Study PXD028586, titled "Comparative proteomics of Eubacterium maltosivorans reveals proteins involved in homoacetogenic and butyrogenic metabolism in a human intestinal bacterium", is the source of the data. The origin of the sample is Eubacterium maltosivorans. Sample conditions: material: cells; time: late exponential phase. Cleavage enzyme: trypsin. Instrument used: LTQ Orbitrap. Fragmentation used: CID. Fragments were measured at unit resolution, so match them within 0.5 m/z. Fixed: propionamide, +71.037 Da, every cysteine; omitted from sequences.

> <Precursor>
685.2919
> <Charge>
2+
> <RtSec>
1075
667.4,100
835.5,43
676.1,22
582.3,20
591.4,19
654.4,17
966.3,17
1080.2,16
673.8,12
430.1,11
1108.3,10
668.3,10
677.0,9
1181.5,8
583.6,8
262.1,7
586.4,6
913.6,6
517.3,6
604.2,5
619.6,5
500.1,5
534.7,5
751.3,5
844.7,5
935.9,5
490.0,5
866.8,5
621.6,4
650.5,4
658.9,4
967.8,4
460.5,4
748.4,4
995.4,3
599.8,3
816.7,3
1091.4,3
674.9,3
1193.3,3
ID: STTNMSEEDIDK
Confidence: 99%
Elemental formula: C53H88N14O26S
Calculated mass: 1368.5715 Da
Precursor mass error: -1.6 ppm
Matched intensity: 43%
Protein match: Chaperone protein DnaK (dnaK, A0A4P9CEY8)
Order taken from the database: S1-T2, D11-K12
Annotation:
835.5 y7
676.1 p-H2O++
582.3 y10-H2O++
591.4 y10++
966.3 y8
1080.2 y9
1108.3 b10
1181.5 y10
517.3 b5-H2O
604.2 b6-H2O
751.3 b7
490.0 y4
748.4 y6
995.4 b9
1091.4 b10-NH3